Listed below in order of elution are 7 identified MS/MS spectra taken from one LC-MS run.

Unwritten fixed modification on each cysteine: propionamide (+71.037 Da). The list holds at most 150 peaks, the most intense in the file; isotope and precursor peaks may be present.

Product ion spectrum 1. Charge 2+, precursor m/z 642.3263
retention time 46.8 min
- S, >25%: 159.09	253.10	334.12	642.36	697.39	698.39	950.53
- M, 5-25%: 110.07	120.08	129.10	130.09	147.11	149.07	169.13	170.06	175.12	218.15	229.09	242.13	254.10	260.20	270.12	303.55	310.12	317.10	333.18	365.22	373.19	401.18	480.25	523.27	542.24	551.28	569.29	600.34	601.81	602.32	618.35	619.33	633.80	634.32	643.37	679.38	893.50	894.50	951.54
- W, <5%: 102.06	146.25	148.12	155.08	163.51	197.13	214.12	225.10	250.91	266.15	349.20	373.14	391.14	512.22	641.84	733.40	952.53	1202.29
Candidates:
1. WM[+15.9949]GPVPPAVN[+0.9840]AK | 98%
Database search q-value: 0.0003
Peak assignments: 129.10 = y1-H2O, 130.09 = y1-NH3, 147.11 = y1, 148.12 = y1 isotope, 155.08 = int. GP, 159.09 = imm W, 169.13 = int. PV-CO, 197.13 = int. PV, 218.15 = y2, 266.15 = int. PPA, 270.12 = b2-CH4SO, 333.18 = y3, 334.12 = b2, 349.20 = y7++, 365.22 = int. VPPA, 373.14 = b3-H2O, 391.14 = b3, 480.25 = int. PPAVN[+0.9840], 523.27 = b5-CH4SO, 551.28 = int. PPAVN[+0.9840]A, 600.34 = y6, 697.39 = y7, 698.39 = y7 isotope, 893.50 = y9, 894.50 = y9 isotope, 950.53 = y10, 951.54 = y10 isotope, 952.53 = y10 2nd isotope

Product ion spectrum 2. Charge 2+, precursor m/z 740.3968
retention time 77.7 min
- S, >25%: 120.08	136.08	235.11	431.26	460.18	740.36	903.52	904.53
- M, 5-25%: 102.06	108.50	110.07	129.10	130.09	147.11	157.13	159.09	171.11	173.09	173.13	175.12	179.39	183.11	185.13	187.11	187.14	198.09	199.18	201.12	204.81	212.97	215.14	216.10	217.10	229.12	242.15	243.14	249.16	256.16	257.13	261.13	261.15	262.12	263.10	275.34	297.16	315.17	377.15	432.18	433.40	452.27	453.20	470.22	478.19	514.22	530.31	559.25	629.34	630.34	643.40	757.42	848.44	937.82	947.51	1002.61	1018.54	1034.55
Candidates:
1. N[+0.9840]FNTVPYIVGINK | 90%
2. NFN[+0.9840]TVPYIVGINK | 5%
The doubt is over which residue is modified.
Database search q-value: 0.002
Peak assignments, taking the likeliest candidate: 120.08 = imm F, 129.10 = y1-H2O, 130.09 = y1-NH3, 136.08 = imm Y, 147.11 = y1, 171.11 = int. GI, 173.13 = int. TV-CO, 183.11 = int. TV-H2O, 198.09 = int. NT-H2O, 201.12 = int. TV, 216.10 = int. NT, 235.11 = a2, 261.13 = int. PY, 261.15 = y2, 262.12 = int. FN, 263.10 = b2, 297.16 = int. NTV-H2O, 315.17 = int. NTV, 377.15 = b3, 431.26 = y4, 452.27 = y8++, 460.18 = b4-H2O, 478.19 = b4, 559.25 = b5-H2O, 903.52 = y8, 904.53 = y8 isotope, 1002.61 = y9

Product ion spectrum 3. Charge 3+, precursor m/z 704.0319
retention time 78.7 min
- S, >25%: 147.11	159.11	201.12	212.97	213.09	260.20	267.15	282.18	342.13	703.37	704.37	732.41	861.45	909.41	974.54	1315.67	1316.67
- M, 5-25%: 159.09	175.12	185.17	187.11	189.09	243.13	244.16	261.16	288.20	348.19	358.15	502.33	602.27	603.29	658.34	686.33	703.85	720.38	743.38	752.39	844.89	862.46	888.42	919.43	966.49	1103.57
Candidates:
1. VSIFLSM[+15.9949]PDEIETEEIIK via the M+1 peak | 99%
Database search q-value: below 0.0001
Peak assignments: 147.11 = y1, 159.11 = a2, 187.11 = b2, 260.20 = y2, 282.18 = b3-H2O, 342.13 = int. PDE, 348.19 = int. SIF, 502.33 = y4, 658.34 = y11++, 732.41 = y6, 861.45 = y7, 862.46 = y7 isotope, 974.54 = y8, 1103.57 = y9, 1315.67 = y11, 1316.67 = y11 isotope

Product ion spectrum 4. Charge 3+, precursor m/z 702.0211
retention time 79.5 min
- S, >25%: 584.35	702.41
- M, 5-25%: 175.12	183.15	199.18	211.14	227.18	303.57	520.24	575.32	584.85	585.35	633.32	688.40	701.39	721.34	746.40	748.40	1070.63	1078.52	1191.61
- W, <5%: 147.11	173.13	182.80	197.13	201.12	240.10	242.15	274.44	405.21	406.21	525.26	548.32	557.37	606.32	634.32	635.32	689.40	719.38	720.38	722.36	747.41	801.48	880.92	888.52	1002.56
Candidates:
1. QTIPASDQEMNSILAELSR via the M+1 peak | 90%
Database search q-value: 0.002
Peak assignments: 175.12 = y1, 575.32 = y5, 688.40 = y6, 689.40 = y6 isotope, 801.48 = y7, 880.92 = y16++, 888.52 = y8, 1002.56 = y9

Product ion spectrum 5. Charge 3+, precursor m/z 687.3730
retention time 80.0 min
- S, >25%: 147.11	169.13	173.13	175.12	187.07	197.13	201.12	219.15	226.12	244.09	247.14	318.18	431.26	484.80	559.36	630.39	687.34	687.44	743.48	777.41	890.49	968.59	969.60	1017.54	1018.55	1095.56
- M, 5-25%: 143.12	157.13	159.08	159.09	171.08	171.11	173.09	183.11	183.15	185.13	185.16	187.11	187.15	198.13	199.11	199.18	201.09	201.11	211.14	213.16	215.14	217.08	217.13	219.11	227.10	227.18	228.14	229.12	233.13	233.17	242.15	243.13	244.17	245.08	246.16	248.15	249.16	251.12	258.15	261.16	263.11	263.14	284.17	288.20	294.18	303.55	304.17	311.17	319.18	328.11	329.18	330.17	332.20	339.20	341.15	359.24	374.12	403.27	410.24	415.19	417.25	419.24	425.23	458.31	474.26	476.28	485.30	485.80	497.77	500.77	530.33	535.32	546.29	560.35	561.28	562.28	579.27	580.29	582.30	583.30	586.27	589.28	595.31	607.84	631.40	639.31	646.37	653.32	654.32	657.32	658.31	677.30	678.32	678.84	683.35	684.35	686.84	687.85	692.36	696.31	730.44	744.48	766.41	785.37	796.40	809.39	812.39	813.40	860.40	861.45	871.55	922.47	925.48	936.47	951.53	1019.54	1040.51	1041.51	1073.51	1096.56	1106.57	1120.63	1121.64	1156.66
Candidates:
1. VFALVDEESTPQLATVLAR via the M+1 peak | 99%
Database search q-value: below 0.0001
Peak assignments: 175.12 = y1, 219.15 = a2, 246.16 = y2, 247.14 = b2, 248.15 = b2 isotope, 318.18 = b3, 319.18 = b3 isotope, 332.20 = int. FAL, 339.20 = int. PQL, 359.24 = y3, 374.12 = int. DEE, 403.27 = a4, 410.24 = int. PQLA, 431.26 = b4, 458.31 = y4, 476.28 = y9-NH3++, 484.80 = y9++, 485.30 = y9++ isotope, 485.80 = y9++ 2nd isotope, 530.33 = b5, 535.32 = y10++, 559.36 = y5, 560.35 = y5 isotope, 630.39 = y6, 631.40 = y6 isotope, 743.48 = y7, 744.48 = y7 isotope, 968.59 = y9, 969.60 = y9 isotope, 1073.51 = b10-H2O, 1156.66 = y11

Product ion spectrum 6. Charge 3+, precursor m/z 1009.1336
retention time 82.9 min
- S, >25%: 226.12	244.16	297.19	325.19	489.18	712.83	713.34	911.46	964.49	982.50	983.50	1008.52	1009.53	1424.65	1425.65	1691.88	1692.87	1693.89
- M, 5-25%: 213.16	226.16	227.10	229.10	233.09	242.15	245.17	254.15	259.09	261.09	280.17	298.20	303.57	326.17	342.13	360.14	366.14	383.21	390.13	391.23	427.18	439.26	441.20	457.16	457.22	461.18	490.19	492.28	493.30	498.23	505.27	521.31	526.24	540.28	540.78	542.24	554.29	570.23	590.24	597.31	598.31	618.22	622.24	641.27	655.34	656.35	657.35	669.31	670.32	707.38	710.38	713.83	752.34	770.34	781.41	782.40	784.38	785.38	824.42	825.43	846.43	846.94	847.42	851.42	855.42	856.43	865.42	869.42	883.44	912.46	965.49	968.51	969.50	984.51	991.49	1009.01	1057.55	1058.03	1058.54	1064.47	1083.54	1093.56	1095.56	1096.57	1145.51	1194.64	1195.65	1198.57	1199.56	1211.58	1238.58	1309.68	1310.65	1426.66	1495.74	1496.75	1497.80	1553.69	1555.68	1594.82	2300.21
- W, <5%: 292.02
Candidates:
1. LPEVDLDTVPMMEEPEDDLAEYTFPK via the M+2 peak | 99%
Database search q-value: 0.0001
Peak assignments: 226.16 = y2-H2O, 244.16 = y2, 245.17 = y2 isotope, 326.17 = int. PEV, 342.13 = int. PED, 360.14 = int. PMM, 390.13 = int. MEE, 391.23 = y3, 439.26 = b4, 441.20 = int. PEVD, 457.16 = int. PEDD, 489.18 = int. PMME, 492.28 = y4, 554.29 = b5, 618.22 = int. PMMEE, 641.27 = int. PEDDLA, 655.34 = y5, 656.35 = y5 isotope, 657.35 = y5 2nd isotope, 669.31 = int. PEVDLD, 670.32 = int. PEVDLD isotope, 712.83 = y12++, 713.34 = y12++ isotope, 782.40 = b7, 784.38 = y6, 855.42 = y7, 856.43 = y7 isotope, 865.42 = b8-H2O, 883.44 = b8, 964.49 = b9-H2O, 968.51 = y8, 982.50 = b9, 983.50 = b9 isotope, 1083.54 = y9, 1198.57 = y10, 1199.56 = y10 isotope, 1424.65 = y12, 1425.65 = y12 isotope, 1426.66 = y12 2nd isotope, 1553.69 = y13

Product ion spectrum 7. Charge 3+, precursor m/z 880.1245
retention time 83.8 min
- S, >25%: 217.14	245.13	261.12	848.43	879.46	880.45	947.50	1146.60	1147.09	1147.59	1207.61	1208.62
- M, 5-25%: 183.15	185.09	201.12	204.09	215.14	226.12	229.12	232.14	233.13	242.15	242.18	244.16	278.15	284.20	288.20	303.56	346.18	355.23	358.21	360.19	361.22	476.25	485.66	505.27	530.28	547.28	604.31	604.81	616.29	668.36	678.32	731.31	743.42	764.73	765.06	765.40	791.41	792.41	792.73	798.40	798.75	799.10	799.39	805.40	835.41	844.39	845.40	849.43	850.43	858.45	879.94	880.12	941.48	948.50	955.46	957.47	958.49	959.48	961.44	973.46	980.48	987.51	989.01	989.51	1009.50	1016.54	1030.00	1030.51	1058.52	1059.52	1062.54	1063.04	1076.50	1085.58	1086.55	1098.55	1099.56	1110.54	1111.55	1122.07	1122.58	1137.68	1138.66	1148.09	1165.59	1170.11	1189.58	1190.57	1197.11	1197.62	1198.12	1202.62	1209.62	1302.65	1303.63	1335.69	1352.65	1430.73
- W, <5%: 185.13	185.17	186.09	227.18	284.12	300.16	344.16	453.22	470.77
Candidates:
1. MLTPAFHYDILKPYVGIMADSVR via the M+1 peak | 99%
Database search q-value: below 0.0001
Peak assignments: 201.12 = int. DI-CO, 215.14 = int. LT, 217.14 = a2, 227.18 = int. IL, 229.12 = int. DI, 233.13 = int. PY-CO, 242.18 = int. LK, 245.13 = b2, 261.12 = int. PY, 346.18 = b3, 360.19 = int. PYV, 361.22 = y3, 476.25 = y4, 547.28 = y5, 604.31 = y11++, 604.81 = y11++ isotope, 668.36 = y12++, 678.32 = y6, 731.31 = int. PAFHYD, 764.73 = y20+++, 765.06 = y20+++ isotope, 765.40 = y20+++ 2nd isotope, 791.41 = y7, 792.41 = y7 isotope, 798.40 = b7, 848.43 = y8, 849.43 = y8 isotope, 850.43 = y8 2nd isotope, 947.50 = y9, 948.50 = y9 isotope, 961.44 = b8, 980.48 = y17-NH3++, 989.01 = y17++, 989.51 = y17++ isotope, 1062.54 = y18++, 1063.04 = y18++ isotope, 1076.50 = b9, 1110.54 = y10, 1111.55 = y10 isotope, 1146.60 = y20++, 1147.09 = y20++ isotope, 1147.59 = y20++ 2nd isotope, 1148.09 = y20++ 3rd isotope, 1189.58 = b10, 1197.11 = y21++, 1197.62 = y21++ isotope, 1198.12 = y21++ 2nd isotope, 1207.61 = y11, 1208.62 = y11 isotope, 1209.62 = y11 2nd isotope, 1302.65 = b11, 1335.69 = y12, 1430.73 = b12

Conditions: Source organism: Bos taurus. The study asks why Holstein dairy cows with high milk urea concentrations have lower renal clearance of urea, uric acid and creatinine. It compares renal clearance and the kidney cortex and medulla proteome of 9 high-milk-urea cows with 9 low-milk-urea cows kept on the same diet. Sample conditions: strain: German Holstein; material: kidney cortex and medulla; medium: total mixed ration, 15% crude protein. The peptides come from proteins digested with trypsin. The measurements were made on Q Exactive HF.